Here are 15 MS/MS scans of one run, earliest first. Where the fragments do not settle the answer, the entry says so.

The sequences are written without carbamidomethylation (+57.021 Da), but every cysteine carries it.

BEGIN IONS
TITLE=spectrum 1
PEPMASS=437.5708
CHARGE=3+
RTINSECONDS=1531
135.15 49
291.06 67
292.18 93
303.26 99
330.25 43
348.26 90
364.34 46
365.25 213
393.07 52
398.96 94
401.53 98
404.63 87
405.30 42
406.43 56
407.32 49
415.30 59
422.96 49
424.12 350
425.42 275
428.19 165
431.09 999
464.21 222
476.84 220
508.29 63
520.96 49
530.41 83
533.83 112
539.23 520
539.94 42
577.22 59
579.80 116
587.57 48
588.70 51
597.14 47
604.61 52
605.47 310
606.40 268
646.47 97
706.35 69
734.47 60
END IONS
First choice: VK(+6)DDIESLHDK(+6) 99%
Identified fragments: {"y9++": 539.23, "y7++": 424.12, "y5": 605.47, "b4": 464.21, "b10++": 579.80, "y5++": 303.26, "y10+++": 404.63, "y9-H2O++": 530.41, "b6": 706.35, "y6": 734.47, "b5": 577.22, "y3": 405.30}

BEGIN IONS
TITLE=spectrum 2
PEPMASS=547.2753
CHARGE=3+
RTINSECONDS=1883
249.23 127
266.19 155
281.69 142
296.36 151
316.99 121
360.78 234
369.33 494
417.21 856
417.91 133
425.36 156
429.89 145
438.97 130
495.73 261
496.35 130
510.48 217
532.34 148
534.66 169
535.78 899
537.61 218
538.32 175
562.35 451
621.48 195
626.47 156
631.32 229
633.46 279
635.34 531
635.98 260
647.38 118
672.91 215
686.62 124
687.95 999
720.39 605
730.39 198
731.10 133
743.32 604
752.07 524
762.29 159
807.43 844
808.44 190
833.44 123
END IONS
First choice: HQLLEADISAHEDR(+6) 99%
Identified fragments: {"y12++": 687.95, "y7++": 417.21, "b7": 807.43, "y6": 720.39, "y13++": 752.07, "y4": 562.35, "y5": 633.46, "y6++": 360.78, "y11++": 631.32, "y9++": 510.48, "b12++": 672.91, "b13++": 730.39, "b5": 621.48, "b7 isotope": 808.44, "y3": 425.36, "b2": 266.19, "y2": 296.36, "y4++": 281.69, "y7": 833.44}

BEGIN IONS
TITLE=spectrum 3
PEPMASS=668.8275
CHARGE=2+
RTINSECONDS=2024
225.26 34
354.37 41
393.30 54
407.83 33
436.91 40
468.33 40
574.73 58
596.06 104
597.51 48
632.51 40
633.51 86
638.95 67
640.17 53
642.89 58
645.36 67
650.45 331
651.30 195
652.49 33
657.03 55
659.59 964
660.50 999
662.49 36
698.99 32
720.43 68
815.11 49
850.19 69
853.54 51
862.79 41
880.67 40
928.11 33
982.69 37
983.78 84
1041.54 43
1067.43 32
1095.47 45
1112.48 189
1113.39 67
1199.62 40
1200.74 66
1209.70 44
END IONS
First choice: HSEMEEAIGTVK(+6) 40%
Identified fragments: {"prec-H2O++": 659.59, "y10": 1112.48, "b5-H2O": 596.06, "y9": 983.78, "y10 isotope": 1113.39, "y4-NH3": 393.30, "y10-NH3": 1095.47, "y11": 1199.62, "b2": 225.26, "b10-H2O": 1067.43}

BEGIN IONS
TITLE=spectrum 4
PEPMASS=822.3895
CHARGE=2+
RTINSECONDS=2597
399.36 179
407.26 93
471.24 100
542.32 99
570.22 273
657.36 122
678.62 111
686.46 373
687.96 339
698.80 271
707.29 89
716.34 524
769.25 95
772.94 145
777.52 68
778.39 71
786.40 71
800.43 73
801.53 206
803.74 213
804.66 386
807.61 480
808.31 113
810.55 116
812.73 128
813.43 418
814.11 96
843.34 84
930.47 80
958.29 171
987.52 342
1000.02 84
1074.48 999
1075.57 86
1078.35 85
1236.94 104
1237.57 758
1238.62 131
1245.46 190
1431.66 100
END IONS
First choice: VIGHYSGEDATDAFR(+6) 99%
Identified fragments: {"y10": 1074.48, "y11": 1237.57, "y13++": 716.34, "prec-H2O++": 813.43, "y6": 686.46, "y9": 987.52, "y12++": 687.96, "b5": 570.22, "y7": 801.53, "b12": 1245.46, "y3": 399.36, "b9": 958.29, "y14++": 772.94, "y11 isotope": 1238.62, "b6": 657.36, "y13": 1431.66, "a5": 542.32, "b4": 407.26, "y10 isotope": 1075.57, "b8": 843.34, "y8": 930.47}

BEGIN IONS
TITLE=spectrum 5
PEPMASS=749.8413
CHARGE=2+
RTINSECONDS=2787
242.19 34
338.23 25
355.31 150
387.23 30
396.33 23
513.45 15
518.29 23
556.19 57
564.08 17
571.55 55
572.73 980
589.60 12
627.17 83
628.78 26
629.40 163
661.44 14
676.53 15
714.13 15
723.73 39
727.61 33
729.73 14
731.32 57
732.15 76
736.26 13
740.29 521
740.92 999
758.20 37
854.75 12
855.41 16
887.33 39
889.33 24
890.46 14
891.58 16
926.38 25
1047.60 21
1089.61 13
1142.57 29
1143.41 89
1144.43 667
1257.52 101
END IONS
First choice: QLLPCEMACNEK(+6) 99%
Identified fragments: {"prec-H2O++": 740.92, "y9++": 572.73, "y9": 1144.43, "y10++": 629.40, "b3": 355.31, "y10": 1257.52, "y5": 627.17, "y4": 556.19, "y7": 887.33, "y6": 758.20, "b2": 242.19, "b8-NH3": 926.38, "b3-NH3": 338.23, "y3": 396.33, "y8": 1047.60}

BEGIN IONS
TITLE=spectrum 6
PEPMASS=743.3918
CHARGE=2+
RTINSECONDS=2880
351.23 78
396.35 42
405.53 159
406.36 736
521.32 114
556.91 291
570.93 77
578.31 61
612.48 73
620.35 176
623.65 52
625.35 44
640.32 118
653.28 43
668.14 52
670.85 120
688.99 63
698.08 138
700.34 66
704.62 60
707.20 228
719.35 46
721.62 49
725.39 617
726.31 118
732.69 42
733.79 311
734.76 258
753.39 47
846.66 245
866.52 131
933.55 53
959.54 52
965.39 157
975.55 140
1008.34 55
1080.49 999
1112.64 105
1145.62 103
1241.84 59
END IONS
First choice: FPEHELIVDPQR(+6) 99%
Identified fragments: {"b9": 1080.49, "y3": 406.36, "a6": 725.39, "y9++": 556.91, "y7": 846.66, "y5": 620.35, "y8": 975.55, "b7": 866.52, "b5": 640.32, "y4": 521.32, "y9": 1112.64, "y10": 1241.84, "b6": 753.39}

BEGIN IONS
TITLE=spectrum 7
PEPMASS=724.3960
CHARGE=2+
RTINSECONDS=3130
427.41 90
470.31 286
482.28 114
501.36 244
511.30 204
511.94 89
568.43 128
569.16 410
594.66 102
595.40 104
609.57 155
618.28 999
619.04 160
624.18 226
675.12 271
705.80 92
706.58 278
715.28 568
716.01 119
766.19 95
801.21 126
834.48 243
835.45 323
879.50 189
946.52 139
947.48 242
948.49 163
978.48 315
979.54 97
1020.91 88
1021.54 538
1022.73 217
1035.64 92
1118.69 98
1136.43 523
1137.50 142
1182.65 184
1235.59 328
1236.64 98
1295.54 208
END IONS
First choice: VLVDGEEHVGFLK(+6) 99%
Identified fragments: {"y11++": 618.28, "prec-H2O++": 715.28, "y9": 1021.54, "y10": 1136.43, "y5 or y10++": 569.16, "y11": 1235.59, "y7": 835.45, "b9": 978.48, "y4": 470.31, "y6": 706.58, "y12++": 675.12, "y8-NH3": 947.48, "y9 isotope": 1022.73, "b12": 1295.54, "y9++": 511.30, "b8": 879.50, "b11": 1182.65, "y8-NH3 isotope": 948.49, "y10 isotope": 1137.50, "y8-H2O": 946.52, "b6-H2O": 595.40, "y11 isotope": 1236.64, "b9 isotope": 979.54, "b10": 1035.64, "b4": 427.41}

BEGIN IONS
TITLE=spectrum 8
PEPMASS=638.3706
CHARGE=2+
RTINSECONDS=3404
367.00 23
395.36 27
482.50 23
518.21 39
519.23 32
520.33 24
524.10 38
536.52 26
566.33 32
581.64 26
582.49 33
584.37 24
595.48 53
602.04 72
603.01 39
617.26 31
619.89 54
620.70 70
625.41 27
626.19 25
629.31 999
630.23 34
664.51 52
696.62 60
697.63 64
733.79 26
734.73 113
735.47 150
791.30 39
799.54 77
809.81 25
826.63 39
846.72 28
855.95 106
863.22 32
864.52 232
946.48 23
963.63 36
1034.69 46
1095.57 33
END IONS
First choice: QIAVEAQEILR(+6) 99%
Identified fragments: {"prec-H2O++": 629.31, "y7": 864.52, "y6": 735.47, "y5": 664.51, "y9": 1034.69, "y8": 963.63, "b10": 1095.57, "b4-NH3": 395.36, "y4": 536.52, "a6": 584.37, "y8-NH3": 946.48}

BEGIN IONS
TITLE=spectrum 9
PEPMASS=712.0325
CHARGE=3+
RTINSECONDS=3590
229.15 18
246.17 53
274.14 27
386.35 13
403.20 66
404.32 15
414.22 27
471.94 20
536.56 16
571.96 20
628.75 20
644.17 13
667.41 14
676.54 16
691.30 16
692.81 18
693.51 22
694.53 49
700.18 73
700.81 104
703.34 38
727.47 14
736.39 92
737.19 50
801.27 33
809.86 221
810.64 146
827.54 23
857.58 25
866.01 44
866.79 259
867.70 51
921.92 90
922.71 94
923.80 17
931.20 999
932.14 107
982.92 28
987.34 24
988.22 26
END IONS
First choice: CLELFSELAEDK(+6)ENYK(+6)K(+6) 99%
Identified fragments: {"y15++": 931.20, "y14++": 866.79, "y13++": 809.86, "y12++": 736.39, "y15-H2O++": 921.92, "b3": 403.20, "a2": 246.17, "y6++": 414.22, "b2": 274.14, "y14-H2O++": 857.58, "y6": 827.54, "y5": 693.51, "y10++": 628.75, "b3 isotope": 404.32}

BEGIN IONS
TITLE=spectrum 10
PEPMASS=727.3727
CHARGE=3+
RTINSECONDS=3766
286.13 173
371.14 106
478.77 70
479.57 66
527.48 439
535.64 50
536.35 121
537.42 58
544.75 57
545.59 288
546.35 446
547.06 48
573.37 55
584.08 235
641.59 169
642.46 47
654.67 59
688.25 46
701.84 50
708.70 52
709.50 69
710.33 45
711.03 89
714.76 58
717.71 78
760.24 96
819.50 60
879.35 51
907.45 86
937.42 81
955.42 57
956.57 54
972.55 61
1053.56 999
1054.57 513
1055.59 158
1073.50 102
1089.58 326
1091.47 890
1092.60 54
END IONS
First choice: K(+6)PVVDCVVSVPSFYTDAER(+6) 60%
Identified fragments: {"y9": 1091.47, "y9++": 546.35, "b10": 1089.58, "b10++": 545.59, "b10-H2O++": 536.35, "y9-H2O": 1073.50, "y6": 760.24, "b13++": 711.03, "y7": 907.45, "b9-H2O": 972.55, "y9 isotope": 1092.60, "b13-H2O++": 701.84}

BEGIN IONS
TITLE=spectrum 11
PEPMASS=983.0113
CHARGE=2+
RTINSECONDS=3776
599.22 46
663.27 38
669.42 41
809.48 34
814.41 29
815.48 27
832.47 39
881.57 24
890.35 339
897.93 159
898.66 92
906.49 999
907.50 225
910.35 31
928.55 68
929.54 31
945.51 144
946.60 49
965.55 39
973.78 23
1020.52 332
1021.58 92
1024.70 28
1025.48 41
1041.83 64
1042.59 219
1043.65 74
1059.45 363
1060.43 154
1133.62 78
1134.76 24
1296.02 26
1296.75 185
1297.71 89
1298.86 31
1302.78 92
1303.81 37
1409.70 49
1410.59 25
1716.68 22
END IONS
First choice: ITNQVIYLNPPIEECR(+6) 90%
Identified fragments: {"y7": 906.49, "b9": 1059.45, "y8": 1020.52, "y7 isotope": 907.50, "b9-NH3": 1042.59, "y10": 1296.75, "b9 isotope": 1060.43, "b8": 945.51, "y8 isotope": 1021.58, "y10 isotope": 1297.71, "y9": 1133.62, "b9-NH3 isotope": 1043.65, "b8-NH3": 928.55, "y11": 1409.70, "b8 isotope": 946.60, "y4": 599.22, "b6": 669.42, "b7": 832.47, "y6": 809.48, "b8-NH3 isotope": 929.54, "b7-H2O": 814.41, "y11 isotope": 1410.59, "y9 isotope": 1134.76}

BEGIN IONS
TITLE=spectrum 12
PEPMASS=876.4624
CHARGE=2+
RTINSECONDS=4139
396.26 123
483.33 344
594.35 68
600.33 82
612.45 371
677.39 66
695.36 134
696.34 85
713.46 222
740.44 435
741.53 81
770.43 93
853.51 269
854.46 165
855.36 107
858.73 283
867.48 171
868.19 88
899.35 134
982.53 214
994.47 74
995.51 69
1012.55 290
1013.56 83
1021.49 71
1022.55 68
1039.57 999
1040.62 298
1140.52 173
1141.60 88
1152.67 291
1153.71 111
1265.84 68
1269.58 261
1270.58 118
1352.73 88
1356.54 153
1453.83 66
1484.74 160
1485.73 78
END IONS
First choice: AQVTSLLGELQESQSR(+6) 99%
Identified fragments: {"y9": 1039.57, "y6": 740.44, "y5": 612.45, "y4": 483.33, "y9 isotope": 1040.62, "y10": 1152.67, "b10": 1012.55, "y7": 853.51, "b12": 1269.58, "b7": 713.46, "y8": 982.53, "b11": 1140.52, "prec-H2O++": 867.48, "y7 isotope": 854.46, "b14": 1484.74, "b7-H2O": 695.36, "y3": 396.26, "b12 isotope": 1270.58, "y10 isotope": 1153.71, "b8": 770.43, "b11 isotope": 1141.60, "y12": 1352.73, "b10 isotope": 1013.56, "b6": 600.33, "y6 isotope": 741.53, "b14 isotope": 1485.73, "b10-H2O": 994.47, "y9-H2O": 1021.49, "y11": 1265.84, "y5-H2O": 594.35, "y13": 1453.83}

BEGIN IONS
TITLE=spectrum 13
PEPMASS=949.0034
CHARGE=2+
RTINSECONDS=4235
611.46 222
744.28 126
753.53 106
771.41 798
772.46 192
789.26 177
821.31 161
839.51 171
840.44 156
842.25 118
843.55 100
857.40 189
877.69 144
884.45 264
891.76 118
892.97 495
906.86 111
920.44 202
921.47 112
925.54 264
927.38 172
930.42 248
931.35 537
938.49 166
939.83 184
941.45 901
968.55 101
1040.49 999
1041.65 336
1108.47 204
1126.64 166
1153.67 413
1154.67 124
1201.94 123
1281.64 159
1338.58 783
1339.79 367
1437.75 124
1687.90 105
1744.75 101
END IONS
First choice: LTASSVGQIVGLCSEEIK(+6) 99%
Identified fragments: {"y9": 1040.49, "y8": 941.45, "y6": 771.41, "y12": 1338.58, "y10": 1153.67, "y9 isotope": 1041.65, "y7": 884.45, "y5": 611.46, "y6 isotope": 772.46, "b9": 857.40, "prec-H2O++": 939.83, "b9-H2O": 839.51, "b12": 1126.64, "b10-H2O": 938.49, "y11": 1281.64, "b8": 744.28, "y13": 1437.75, "y10 isotope": 1154.67, "y16++": 842.25, "b17": 1744.75}

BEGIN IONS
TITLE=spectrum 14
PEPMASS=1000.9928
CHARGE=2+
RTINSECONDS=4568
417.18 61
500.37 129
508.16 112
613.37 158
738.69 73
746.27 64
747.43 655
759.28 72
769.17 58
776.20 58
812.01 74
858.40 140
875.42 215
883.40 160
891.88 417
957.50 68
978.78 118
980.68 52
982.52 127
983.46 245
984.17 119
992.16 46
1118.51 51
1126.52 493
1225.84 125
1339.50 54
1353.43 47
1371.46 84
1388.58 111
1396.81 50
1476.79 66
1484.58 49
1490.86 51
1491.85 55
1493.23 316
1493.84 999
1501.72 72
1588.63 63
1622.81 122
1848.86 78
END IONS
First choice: AFCEPGNVENNGVLSFIK(+6) 99%
Identified fragments: {"y14": 1493.84, "y14++": 747.43, "y10": 1126.52, "y16++": 891.88, "b8": 875.42, "y5": 613.37, "b8-NH3": 858.40, "y4": 500.37, "y11": 1225.84, "y15": 1622.81, "b4": 508.16, "b13": 1388.58, "b13-NH3": 1371.46, "b17": 1848.86, "y15++": 812.01, "b7-NH3": 759.28, "b14": 1501.72, "y14-NH3": 1476.79, "b15": 1588.63, "b7": 776.20, "y9-NH3": 980.68, "b10": 1118.51, "y13": 1396.81, "b14-NH3": 1484.58, "prec-H2O++": 992.16}

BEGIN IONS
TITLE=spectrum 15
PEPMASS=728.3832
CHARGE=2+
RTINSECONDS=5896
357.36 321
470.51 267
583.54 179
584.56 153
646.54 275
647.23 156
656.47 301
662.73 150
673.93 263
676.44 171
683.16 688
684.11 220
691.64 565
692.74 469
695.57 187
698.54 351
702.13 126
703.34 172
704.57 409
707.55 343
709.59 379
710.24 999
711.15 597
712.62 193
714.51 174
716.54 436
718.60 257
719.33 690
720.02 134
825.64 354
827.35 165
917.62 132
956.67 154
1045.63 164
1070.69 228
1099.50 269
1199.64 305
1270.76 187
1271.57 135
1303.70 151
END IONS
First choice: NAAENMLEILGFK(+6) 99%
Identified fragments: {"prec-H2O++": 719.33, "y7": 825.64, "y3": 357.36, "y10": 1199.64, "b10": 1099.50, "y4": 470.51, "y9": 1070.69, "y6": 712.62, "y6-NH3": 695.57, "y11": 1270.76, "y5": 583.54, "y8": 956.67, "b12": 1303.70, "y11 isotope": 1271.57}

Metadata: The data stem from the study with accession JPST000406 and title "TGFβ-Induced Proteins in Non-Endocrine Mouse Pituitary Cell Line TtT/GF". The sample derives from Mus musculus. Recorded for this sample: strain: TtT/GF; material: cultured cells; silac mix: vehicle (light) and SB431542 TGFβ receptor I inhibitor (heavy); fraction: fraction 4. Peptides were generated by digestion with trypsin. Spectra were acquired on LTQ Orbitrap. Fragment m/z values are accurate only to about 0.5.